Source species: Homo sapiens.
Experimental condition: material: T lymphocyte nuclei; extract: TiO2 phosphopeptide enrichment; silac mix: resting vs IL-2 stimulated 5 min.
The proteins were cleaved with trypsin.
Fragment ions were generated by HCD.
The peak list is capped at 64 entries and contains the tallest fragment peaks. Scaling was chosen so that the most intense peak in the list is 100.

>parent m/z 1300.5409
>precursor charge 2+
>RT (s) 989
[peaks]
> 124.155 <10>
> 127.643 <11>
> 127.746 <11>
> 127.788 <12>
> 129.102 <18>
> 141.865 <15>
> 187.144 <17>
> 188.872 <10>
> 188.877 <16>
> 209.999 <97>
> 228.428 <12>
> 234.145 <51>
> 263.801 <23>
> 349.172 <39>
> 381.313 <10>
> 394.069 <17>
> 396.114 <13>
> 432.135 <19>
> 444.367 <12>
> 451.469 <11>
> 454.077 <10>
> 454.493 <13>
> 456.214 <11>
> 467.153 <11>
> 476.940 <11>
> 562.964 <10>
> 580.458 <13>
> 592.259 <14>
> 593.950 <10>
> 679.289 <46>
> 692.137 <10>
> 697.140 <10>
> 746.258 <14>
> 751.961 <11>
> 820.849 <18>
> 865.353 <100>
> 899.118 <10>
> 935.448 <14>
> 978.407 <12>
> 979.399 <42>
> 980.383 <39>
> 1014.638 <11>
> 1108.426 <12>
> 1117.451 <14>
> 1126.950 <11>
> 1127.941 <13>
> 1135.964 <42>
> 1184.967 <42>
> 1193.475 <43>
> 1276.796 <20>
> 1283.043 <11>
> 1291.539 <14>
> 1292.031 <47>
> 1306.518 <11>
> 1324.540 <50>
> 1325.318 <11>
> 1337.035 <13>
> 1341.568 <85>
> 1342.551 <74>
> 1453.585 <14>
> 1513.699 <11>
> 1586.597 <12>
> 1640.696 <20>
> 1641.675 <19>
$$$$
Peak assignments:
- 234.145: y2
- 349.172: y3
- 592.259: y5
- 679.289: y6
- 865.353: y8
- 980.383: y9
- 1342.551: y12
- 1641.675: y15
- 978.407: y18 2+
- 1193.475: y23 2+
- 129.102: y1-H2O
- 1324.540: y12-H2O
- 1453.585: y13-NH3
- 1127.941: y22-NH3 2+
- 1184.967: y23-NH3 2+
- 187.144: a2
- 1291.539: precursor-H2O 2+
- 1292.031: precursor-NH3 2+
Match: TLNGGSDAQDGNQPQHN[+0.9840]GESNEDSK - 0.80; TLN[+0.9840]GGSDAQDGNQPQHNGESNEDSK - 0.10
The site of the modification is ambiguous.